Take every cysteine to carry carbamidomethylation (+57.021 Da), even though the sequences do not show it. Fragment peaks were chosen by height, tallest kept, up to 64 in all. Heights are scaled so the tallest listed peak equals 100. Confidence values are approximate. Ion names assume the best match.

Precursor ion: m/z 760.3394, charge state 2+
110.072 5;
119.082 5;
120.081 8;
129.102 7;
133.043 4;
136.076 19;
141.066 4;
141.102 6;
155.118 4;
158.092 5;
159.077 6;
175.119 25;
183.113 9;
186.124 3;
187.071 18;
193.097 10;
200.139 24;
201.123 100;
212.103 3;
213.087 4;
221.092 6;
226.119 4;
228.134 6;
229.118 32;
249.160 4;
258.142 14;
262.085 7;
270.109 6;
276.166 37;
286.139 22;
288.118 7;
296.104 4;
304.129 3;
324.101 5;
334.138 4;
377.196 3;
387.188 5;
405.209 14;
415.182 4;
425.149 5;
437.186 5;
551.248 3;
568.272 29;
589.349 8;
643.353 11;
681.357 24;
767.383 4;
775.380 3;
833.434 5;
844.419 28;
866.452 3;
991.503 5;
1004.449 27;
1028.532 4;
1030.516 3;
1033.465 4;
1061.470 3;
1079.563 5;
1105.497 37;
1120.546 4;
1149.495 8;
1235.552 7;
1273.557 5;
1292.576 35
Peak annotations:
133.043  imm C(cam)
136.076  imm Y
158.092  y1-NH3
159.077  internal GE-CO
175.119  y1
187.071  internal GE
201.123  a2
229.118  b2
258.142  a3
262.085  internal TC
270.109  internal GET-H2O
276.166  y2
286.139  b3
288.118  internal GET
296.104  internal CY-CO
324.101  internal CY
387.188  a4
405.209  y3
415.182  b4
425.149  internal TCY
437.186  internal CYL
551.248  y4-NH3
568.272  y4
681.357  y5
844.419  y6
1004.449  y7
1105.497  y8
1273.557  y10-H2O
First choice: DLGETCYLYETR
Match confidence: 0.99
Molecular formula: C65H98N16O24S
Explained intensity: 68%
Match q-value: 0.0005
Precursor neutral mass: 1518.664 Da
Order not shown by the fragments: D1-L2

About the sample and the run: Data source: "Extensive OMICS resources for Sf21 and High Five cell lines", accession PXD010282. The study covers Spodoptera frugiperda and Trichoplusia ni. Digested with trypsin. Note that fragments of known charge are reported as if singly charged.